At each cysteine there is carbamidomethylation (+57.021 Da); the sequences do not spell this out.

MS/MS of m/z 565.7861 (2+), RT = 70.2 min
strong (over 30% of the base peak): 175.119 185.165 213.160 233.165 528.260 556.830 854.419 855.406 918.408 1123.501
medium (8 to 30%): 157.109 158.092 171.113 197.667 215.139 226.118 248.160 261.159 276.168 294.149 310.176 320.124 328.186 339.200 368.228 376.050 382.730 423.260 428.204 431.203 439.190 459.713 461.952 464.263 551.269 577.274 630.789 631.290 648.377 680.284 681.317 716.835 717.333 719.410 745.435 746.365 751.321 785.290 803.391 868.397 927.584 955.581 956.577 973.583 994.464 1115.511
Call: VLDGFAPHM[Oxidation]K 0.99
PTMs: oxidation on M9
Chemical formula: C51H79N13O14S
Calculated mass: 1129.5590 Da
Precursor mass error: -1.2 ppm
Source protein: Myo-inositol-1-phosphate synthase GAPDH-like domain-containing protein (aq_1763, O67641)
Precursor neutral mass: 1129.558 Da
Residues the ladder does not order: V1-L2, F5-A6, M9-K10
Peak assignments:
294.149	y2
431.203	y3
528.260	y4
746.365	y6
803.391	y7
918.408	y8
459.713	y8 2+
213.160	b2
328.186	b3
464.263	y4-CH4SO
854.419	y8-CH4SO
310.176	b3-H2O
185.165	a2
320.124	int(DGF)

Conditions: Derived from Aquifex aeolicus. Digestion of the proteins employed trypsin. Fragment spectra were generated by HCD and measured on Q Exactive.